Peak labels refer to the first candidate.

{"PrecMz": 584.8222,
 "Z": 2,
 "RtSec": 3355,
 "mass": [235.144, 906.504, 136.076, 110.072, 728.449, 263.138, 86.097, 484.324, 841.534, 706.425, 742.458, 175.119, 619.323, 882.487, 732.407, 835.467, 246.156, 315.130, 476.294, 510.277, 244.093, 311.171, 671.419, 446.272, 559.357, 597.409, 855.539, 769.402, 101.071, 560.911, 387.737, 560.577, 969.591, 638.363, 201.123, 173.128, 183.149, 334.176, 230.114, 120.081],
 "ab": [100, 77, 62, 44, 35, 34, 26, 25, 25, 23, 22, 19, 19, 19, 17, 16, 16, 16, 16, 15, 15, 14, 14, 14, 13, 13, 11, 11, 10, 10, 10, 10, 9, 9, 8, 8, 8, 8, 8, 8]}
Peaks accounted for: 175.119: y1+ +R; 246.156: y2+ +A; 446.272: y4+ +SL; 559.357: y5+ +L; 706.425: y6+ +F; 835.467: y7+ +E; 906.504: y8+ +A; 263.138: b2+ +YV; 334.176: b3+ +A; 235.144: a2+; 86.097: imm L/I; 120.081: imm F; 136.076: imm Y
Possible peptides:
* YVAEFLSLAR | confident
Formula: C55H85N13O15 | Theoretical neutral mass: 1167.6288 Da | Error: +0.9 ppm | Backbone bonds with an ion: 7 of 9 | Neutral mass: 1167.630 Da
Another precursor seems to contribute: VTQIMLPLVR [z=2] - 201.123: b2+; 484.324: y4+; 597.409: y5+; 728.449: y6+; 841.534: y7+; 969.591: y8+

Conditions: Species of origin: Psylliodes chrysocephalus. Recorded for this sample: material: whole body, adult females (pool of 4). Protein digestion was performed with trypsin. The instrument in this experiment was Q Exactive; ions were fragmented by HCD.